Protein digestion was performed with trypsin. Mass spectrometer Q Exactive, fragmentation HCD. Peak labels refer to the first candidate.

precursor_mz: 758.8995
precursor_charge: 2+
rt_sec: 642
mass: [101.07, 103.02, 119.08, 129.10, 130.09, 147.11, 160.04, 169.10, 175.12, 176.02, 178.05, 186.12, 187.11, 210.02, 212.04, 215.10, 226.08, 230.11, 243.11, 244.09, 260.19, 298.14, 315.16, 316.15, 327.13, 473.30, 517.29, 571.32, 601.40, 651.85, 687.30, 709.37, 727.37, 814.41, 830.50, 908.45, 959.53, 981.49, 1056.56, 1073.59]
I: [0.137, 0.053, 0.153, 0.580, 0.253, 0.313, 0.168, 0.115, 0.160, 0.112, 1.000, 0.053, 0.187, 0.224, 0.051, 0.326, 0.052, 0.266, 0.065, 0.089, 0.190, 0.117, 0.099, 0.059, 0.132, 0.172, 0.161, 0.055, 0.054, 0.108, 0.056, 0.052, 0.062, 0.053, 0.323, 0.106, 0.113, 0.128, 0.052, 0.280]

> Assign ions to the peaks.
{"y1-H2O": 129.10, "b2": 215.10, "y8": 830.50, "y1": 147.11, "y10": 1073.59, "int. AGT": 230.11, "y1-NH3": 130.09, "y2": 260.19, "a2": 187.11, "y4": 473.30, "immonium Q": 101.07, "b3-H2O": 298.14, "y9": 959.53, "y12++": 651.85, "b3": 316.15, "y5": 601.40, "y13++": 709.37, "y10-NH3": 1056.56}

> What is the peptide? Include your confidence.
VDTQNEAGTKNVIK
How sure: 0.99

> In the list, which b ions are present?
b2 and b3.